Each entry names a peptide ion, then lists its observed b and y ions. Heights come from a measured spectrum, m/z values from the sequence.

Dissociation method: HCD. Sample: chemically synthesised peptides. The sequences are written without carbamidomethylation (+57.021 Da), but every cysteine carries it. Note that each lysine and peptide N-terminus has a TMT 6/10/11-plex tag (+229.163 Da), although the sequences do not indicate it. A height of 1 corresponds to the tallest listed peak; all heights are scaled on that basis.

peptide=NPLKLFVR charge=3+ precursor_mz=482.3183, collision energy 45
175.119[0.950] (y1)
274.187[0.090] (y2)
344.213[1.000] (b1)
421.256[0.120] (y3)
441.266[0.120] (b2)
446.303[0.030] (y5^2+)
456.308[0.950] (b4^2+)
502.845[0.020] (y6^2+)
512.850[0.260] (b5^2+)
534.340[0.140] (y4)
551.371[0.270] (y7^2+)
554.350[0.200] (b3)
586.384[0.070] (b6^2+)
891.598[0.040] (y5)
911.608[0.010] (b4)
1004.682[0.020] (y6)
1101.735[0.070] (y7)

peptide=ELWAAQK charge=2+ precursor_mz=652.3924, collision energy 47
359.213[1.000] (b1)
376.276[0.270] (y1)
472.297[0.410] (b2)
504.334[0.100] (y2)
575.371[0.100] (y3)
646.409[0.100] (y4)
658.376[0.180] (b3)
729.413[0.110] (b4)
800.450[0.030] (b5)
832.488[0.020] (y5)

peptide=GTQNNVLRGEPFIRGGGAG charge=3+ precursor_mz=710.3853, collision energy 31
147.076[0.080] (y2)
204.098[0.040] (y3)
261.119[0.030] (y4)
287.192[0.060] (b1)
318.141[0.040] (y5)
388.239[0.080] (b2)
416.227[0.160] (y9^2+)
474.242[0.070] (y6)
516.298[0.100] (b3)
556.822[0.310] (b8^2+)
585.333[0.050] (b9^2+)
587.326[0.080] (y7)
630.341[0.120] (b4)
643.852[0.030] (y13^2+)
649.854[1.000] (b10^2+)
693.386[0.050] (y14^2+)
734.394[0.030] (y8)
744.384[0.270] (b5)
750.408[0.050] (y15^2+)
771.915[0.360] (b12^2+)
807.429[0.030] (y16^2+)
828.457[0.220] (b13^2+)
831.447[0.610] (y9)
843.452[0.160] (b6)
871.458[0.030] (y17^2+)
921.982[0.050] (y18^2+)
956.536[0.050] (b7)
960.490[0.050] (y10)
1017.511[0.220] (y11)

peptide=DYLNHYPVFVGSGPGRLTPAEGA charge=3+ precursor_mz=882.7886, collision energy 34
147.076[0.030] (y2)
276.119[0.020] (y3)
345.197[0.150] (b1)
436.727[0.710] (b5^2+)
444.209[0.090] (y5)
508.260[0.160] (b2)
518.258[0.250] (b6^2+)
545.257[0.020] (y6)
566.785[0.070] (b7^2+)
616.319[0.090] (b8^2+)
621.345[0.210] (b3)
689.853[0.030] (b9^2+)
735.387[1.000] (b4)
739.388[0.010] (b10^2+)
806.428[0.010] (y17^2+)
871.463[0.020] (y9)
872.446[0.270] (b5)
968.516[0.040] (y10)
1025.537[0.050] (y11)
1035.510[0.090] (b6)
1112.569[0.050] (y12)
1151.584[0.020] (y22^2+)
1169.591[0.200] (y13)
1268.659[0.090] (y14)
1415.728[0.090] (y15)
1514.796[0.030] (y16)
1611.849[0.160] (y17)

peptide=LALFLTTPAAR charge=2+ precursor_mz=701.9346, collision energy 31
175.119[0.550] (y1)
246.156[0.050] (y2)
343.254[1.000] (b1)
414.246[0.140] (y4)
414.291[0.740] (b2)
515.294[0.110] (y5)
527.375[0.650] (b3)
616.341[0.280] (y6)
674.444[0.460] (b4)
729.425[0.320] (y7)
787.528[0.290] (b5)
876.494[0.450] (y8)
888.576[0.180] (b6)
989.578[0.400] (y9)
1060.615[0.570] (y10)
1228.750[0.060] (b10)

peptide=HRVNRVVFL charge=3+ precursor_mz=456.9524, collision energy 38
132.102[0.565] (y1)
184.118[0.087] (b1^2+)
262.169[0.174] (b2^2+)
279.170[0.435] (y2)
317.208[0.043] (y5^2+)
367.229[0.152] (b1)
368.724[0.130] (b4^2+)
423.763[0.022] (y7^2+)
446.775[0.196] (b5^2+)
496.309[0.087] (b6^2+)
501.814[0.065] (y8^2+)
523.330[1.000] (b2)
545.843[0.109] (b7^2+)
633.408[0.022] (y5)
736.442[0.043] (b4)
747.451[0.109] (y6)
846.520[0.152] (y7)

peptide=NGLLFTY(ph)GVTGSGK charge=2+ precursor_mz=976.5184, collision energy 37
344.213[0.360] (b1)
376.276[0.800] (y1)
401.235[0.510] (b2)
433.297[0.290] (y2)
514.319[1.000] (b3)
520.329[0.200] (y3)
577.351[0.430] (y4)
627.403[0.790] (b4)
678.398[0.460] (y5)
774.471[0.340] (b5)
777.467[0.080] (y6)
834.488[0.320] (y7)
875.519[0.170] (b6)
1077.518[0.110] (y8)
1118.548[0.050] (b7)
1175.570[0.060] (b8)
1178.566[0.130] (y9)
1274.638[0.080] (b9)
1325.634[0.170] (y10)
1438.718[0.050] (y11)
1608.824[0.040] (y13)

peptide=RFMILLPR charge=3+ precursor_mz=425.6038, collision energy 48
175.119[1.000] (y1)
193.639[0.598] (b1^2+)
267.173[0.256] (b2^2+)
272.172[0.744] (y2)
332.694[0.488] (b3^2+)
385.256[0.268] (y3)
386.271[0.183] (b1)
389.236[0.219] (b4^2+)
445.778[0.098] (b5^2+)
498.340[0.451] (y4)
533.340[0.073] (b2)
611.424[0.134] (y5)
664.380[0.183] (b3)
742.464[0.049] (y6)
777.464[0.098] (b4)
889.533[0.037] (y7)
890.548[0.049] (b5)

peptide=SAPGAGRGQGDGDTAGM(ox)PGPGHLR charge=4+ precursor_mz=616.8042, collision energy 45
175.119[0.210] (y1)
213.135[0.030] (y3^2+)
288.203[0.070] (y2)
290.172[0.110] (y5^2+)
317.202[0.170] (b1)
318.682[0.060] (y6^2+)
367.209[0.090] (y7^2+)
388.239[0.280] (b2)
413.740[0.060] (b7^2+)
425.262[0.050] (y3)
442.251[0.020] (b8^2+)
482.283[0.120] (y4)
506.280[0.080] (b9^2+)
534.791[0.050] (b10^2+)
542.314[0.120] (b4)
579.336[0.360] (y5)
592.305[0.480] (b11^2+)
613.351[0.080] (b5)
620.815[0.140] (b12^2+)
636.358[0.360] (y6)
670.372[0.040] (b6)
678.329[1.000] (b13^2+)
728.853[0.250] (b14^2+)
733.410[0.820] (y7)
764.371[0.110] (b15^2+)
792.882[0.280] (b16^2+)
1183.602[0.020] (b11)

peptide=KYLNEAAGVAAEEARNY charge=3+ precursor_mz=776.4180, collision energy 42
182.081[0.050] (y1)
294.218[0.290] (b1^2+)
296.124[0.070] (y2)
375.749[0.360] (b2^2+)
432.291[0.320] (b3^2+)
452.225[0.060] (y3)
489.313[0.600] (b4^2+)
523.262[0.360] (y4)
553.834[1.000] (b5^2+)
587.428[0.170] (b1)
589.353[0.570] (b6^2+)
624.871[0.270] (b7^2+)
652.305[0.160] (y5)
653.382[0.570] (b8^2+)
702.916[0.110] (b9^2+)
738.435[0.090] (b10^2+)
750.491[0.070] (b2)
781.348[0.050] (y6)
852.385[0.110] (y7)
863.576[0.030] (b3)
923.422[0.170] (y8)
977.618[0.060] (b4)
1022.490[0.040] (y9)
1079.512[0.110] (y10)
1106.661[0.050] (b5)
1150.549[0.100] (y11)
1177.698[0.020] (b6)
1221.586[0.070] (y12)
1248.735[0.010] (b7)
1305.757[0.030] (b8)
1350.628[0.020] (y13)
1464.671[0.020] (y14)
1577.755[0.010] (y15)

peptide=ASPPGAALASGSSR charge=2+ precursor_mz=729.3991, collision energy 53
175.119[0.430] (y1)
262.151[0.090] (y2)
301.207[1.000] (b1)
388.239[0.480] (b2)
406.204[0.090] (y4)
485.292[0.020] (b3)
493.237[0.080] (y5)
564.274[0.080] (y6)
639.366[0.180] (b5)
677.358[0.040] (y7)
710.403[0.140] (b6)
748.395[0.030] (y8)
781.441[0.080] (b7)
819.432[0.020] (y9)
876.453[0.050] (y10)
973.506[0.040] (y11)
1070.559[0.020] (y12)

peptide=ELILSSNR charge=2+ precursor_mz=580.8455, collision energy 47
175.119[0.730] (y1)
289.162[0.100] (y2)
359.213[1.000] (b1)
376.194[0.090] (y3)
463.226[0.100] (y4)
472.297[0.990] (b2)
576.310[0.100] (y5)
585.381[0.580] (b3)
689.394[0.060] (y6)
698.465[0.120] (b4)
785.497[0.050] (b5)
802.478[0.100] (y7)

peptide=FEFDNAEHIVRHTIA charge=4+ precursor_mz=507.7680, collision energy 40
203.139[0.030] (y2)
377.239[0.540] (b1)
441.246[0.030] (y4)
473.783[0.070] (y8^2+)
506.281[1.000] (b2)
529.942[0.010] (b11^3+)
538.304[0.020] (y9^2+)
573.823[0.010] (y10^2+)
597.347[0.070] (y5)
610.283[0.030] (b8^2+)
630.844[0.030] (y11^2+)
653.350[0.150] (b3)
688.357[0.020] (y12^2+)
696.415[0.160] (y6)
768.377[0.180] (b4)
794.409[0.020] (b11^2+)
809.499[0.140] (y7)
882.419[0.050] (b5)
946.558[0.070] (y8)
953.457[0.020] (b6)
1075.601[0.020] (y9)
1082.499[0.030] (b7)